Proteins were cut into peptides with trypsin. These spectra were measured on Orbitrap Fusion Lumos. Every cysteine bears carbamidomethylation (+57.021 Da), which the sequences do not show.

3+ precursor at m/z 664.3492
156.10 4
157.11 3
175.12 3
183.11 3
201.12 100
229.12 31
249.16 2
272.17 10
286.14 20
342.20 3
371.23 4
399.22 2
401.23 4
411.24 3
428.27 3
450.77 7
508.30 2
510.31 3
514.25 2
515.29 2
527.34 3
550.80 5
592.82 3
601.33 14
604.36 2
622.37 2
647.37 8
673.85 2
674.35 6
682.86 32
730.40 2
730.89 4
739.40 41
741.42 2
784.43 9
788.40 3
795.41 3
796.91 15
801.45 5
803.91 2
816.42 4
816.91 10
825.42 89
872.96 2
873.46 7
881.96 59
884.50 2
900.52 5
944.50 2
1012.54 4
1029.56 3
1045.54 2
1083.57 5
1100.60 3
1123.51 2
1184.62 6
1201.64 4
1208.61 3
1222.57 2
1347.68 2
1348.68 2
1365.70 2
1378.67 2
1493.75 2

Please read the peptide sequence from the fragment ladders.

The neutral mass calculated from the precursor m/z 664.3492 and charge 3+ is 1990.026 Da.

y ladder as read from the C-terminus, with water plus a proton (19.018) as the base:
y1 175.12: +156.10 = R
y2 272.17: +97.05 = P
y3 428.27: +156.10 = R
y4 527.34: +99.07 = V
y6 801.45: +274.11 = tentatively H + H
y7 900.52: +99.07 = V
y8 1029.56: +129.04 = E
y9 1100.60: +71.04 = A
y10 1201.64: +101.04 = T
Last y ion to whole peptide (MH+): 789.39 = an unresolved gap

In the b series, reading runs from the N-terminus and begins at a proton (1.007):
b2 229.12: +228.11 = a gap consistent with D + L/I, or E + V, or M + P
b3 342.20: +113.08 = L/I
b4 399.22: +57.02 = G
b5 514.25: +115.03 = D

b 514.25 plus y 1201.64 differs from the neutral mass plus two protons by 276.15 = a gap consistent with L/I + Y

From these steps alone: [228.11 Da]LGD[276.15 Da]TAEV[274.11 Da]VRPR. Mass does not tell L from I, so L stands for either.

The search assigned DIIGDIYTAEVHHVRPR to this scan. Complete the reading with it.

DI weighs 228.111, for the gap of 228.11.
IY weighs 276.147, for the gap of 276.15.
HH weighs 274.118, for the gap of 274.11.
Whole peptide: calculated 1990.038 Da, measured 1990.026.

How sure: 99%
Peak labels: a2+ = 201.12; y14++ = 825.42; y15++ = 881.96; y12++ = 739.40; y11++ = 682.86; b2+ = 229.12; int(IGD) = 286.14; y13++ = 796.91; y10++ = 601.33; y2+ = 272.17; y14-NH3++ = 816.91; y6-NH3+ = 784.43; y5-NH3+ = 647.37; y7++ = 450.77; y15-NH3++ = 873.46; y10-NH3+ = 1184.62; y11-NH3++ = 674.35; y6+ = 801.45; y7+ = 900.52; y9++ = 550.80; y9-NH3+ = 1083.57; y12-NH3++ = 730.89; a4+ = 371.23; y14-H2O++ = 816.42; y8-NH3+ = 1012.54; y10+ = 1201.64; y6++ = 401.23; y9+ = 1100.60; y4-NH3+ = 510.31; y3+ = 428.27; y3-NH3+ = 411.24; y10-NH3++ = 592.82; y4+ = 527.34; y8+ = 1029.56; y1+ = 175.12; y13-NH3++ = 788.40; b3+ = 342.20; y1-H2O+ = 157.11; y11-H2O++ = 673.85; y8++ = 515.29; b5+ = 514.25; y11-NH3+ = 1347.68; y11-NH3+ M+1 = 1348.68; b4+ = 399.22; y12-H2O++ = 730.40; y15-H2O++ = 872.96